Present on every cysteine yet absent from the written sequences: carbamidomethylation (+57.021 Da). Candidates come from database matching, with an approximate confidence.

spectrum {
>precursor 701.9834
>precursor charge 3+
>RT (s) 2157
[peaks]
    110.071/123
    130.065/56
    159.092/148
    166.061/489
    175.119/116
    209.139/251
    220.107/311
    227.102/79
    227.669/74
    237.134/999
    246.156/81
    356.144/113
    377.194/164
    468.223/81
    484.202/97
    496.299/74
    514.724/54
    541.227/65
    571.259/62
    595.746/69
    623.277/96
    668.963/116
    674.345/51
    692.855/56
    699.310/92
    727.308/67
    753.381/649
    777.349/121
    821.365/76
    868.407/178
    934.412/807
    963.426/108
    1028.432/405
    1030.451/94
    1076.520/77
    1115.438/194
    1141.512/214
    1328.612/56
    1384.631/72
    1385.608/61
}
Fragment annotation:
  110.071 immonium H
  159.092 immonium W
  175.119 y1
  209.139 a2
  227.102 internal-PE
  237.134 b2
  246.156 y2
  356.144 internal-PEE
  377.194 y6^2+
  484.202 internal-PEEQ
  496.299 y4
  514.724 y8^2+
  541.227 internal-PEEQG
  571.259 y9^2+
  623.277 y15^3+
  668.963 y16^3+
  727.308 internal-PEEQGW
  753.381 y6
  777.349 b7
  821.365 y13^2+
  868.407 y7
  934.412 y15^2+
  963.426 b8
  1028.432 y8
  1076.520 b9
  1141.512 y9
  1384.631 y11
Leading candidate: VHPEEQGWICDPCHLAR
Match confidence: very high, 99%
PTMs: only the fixed ones | Molecular formula: C90H134N28O27S2 | Calculated monoisotopic mass: 2102.9415 Da | Precursor mass error: -6.2 ppm | Intensity explained: 76% | Bond coverage: 12 of 16 | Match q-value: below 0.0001 | Organism: Homo sapiens

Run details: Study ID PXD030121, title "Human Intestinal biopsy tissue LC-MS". The analysed material came from Homo sapiens. Recorded for this sample: material: colon biopsy tissue; clinical group: severe ulcerative colitis; treatment: none (no infliximab history). Cleaved with trypsin. Fragmentation by HCD; spectra measured on Orbitrap Exploris 480.